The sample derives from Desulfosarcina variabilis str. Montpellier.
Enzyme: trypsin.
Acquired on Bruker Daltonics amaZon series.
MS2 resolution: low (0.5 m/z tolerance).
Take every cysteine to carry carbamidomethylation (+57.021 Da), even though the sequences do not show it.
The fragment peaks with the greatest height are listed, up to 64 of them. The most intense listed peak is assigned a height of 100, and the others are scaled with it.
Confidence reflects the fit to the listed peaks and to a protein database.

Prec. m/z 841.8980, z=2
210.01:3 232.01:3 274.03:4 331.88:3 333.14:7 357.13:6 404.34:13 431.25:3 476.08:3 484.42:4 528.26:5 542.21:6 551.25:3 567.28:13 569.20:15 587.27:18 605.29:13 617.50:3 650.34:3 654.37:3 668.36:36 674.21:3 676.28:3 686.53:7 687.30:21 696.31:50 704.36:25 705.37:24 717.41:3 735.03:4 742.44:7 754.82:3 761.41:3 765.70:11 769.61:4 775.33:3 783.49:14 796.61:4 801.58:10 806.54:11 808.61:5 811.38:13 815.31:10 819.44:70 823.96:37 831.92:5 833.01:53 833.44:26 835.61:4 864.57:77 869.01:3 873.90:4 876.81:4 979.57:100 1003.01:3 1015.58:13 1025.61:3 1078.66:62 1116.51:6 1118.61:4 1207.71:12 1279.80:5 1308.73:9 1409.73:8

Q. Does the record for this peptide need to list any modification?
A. No.

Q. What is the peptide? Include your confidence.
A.
* WSTTEVDPVTYATGR | 99%

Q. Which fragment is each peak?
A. 333.14 [y3]; 357.13 [b3-H2O]; 404.34 [y4]; 567.28 [y5]; 587.27 [b5-H2O]; 605.29 [b5]; 650.34 [y6-H2O]; 668.36 [y6]; 686.53 [b6-H2O]; 704.36 [b6]; 819.44 [b7]; 833.01 [p-H2O 2+]; 864.57 [y8]; 979.57 [y9]; 1015.58 [b9]; 1078.66 [y10]; 1116.51 [b10]; 1207.71 [y11]; 1279.80 [b11]; 1308.73 [y12]; 1409.73 [y13]

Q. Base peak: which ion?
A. At m/z 979.57: y9, corresponding to the last 9 residues (DPVTYATGR), charge 1+.

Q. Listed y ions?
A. y3, y4, y5, y6, y8, y9, y10, y11, y12 and y13.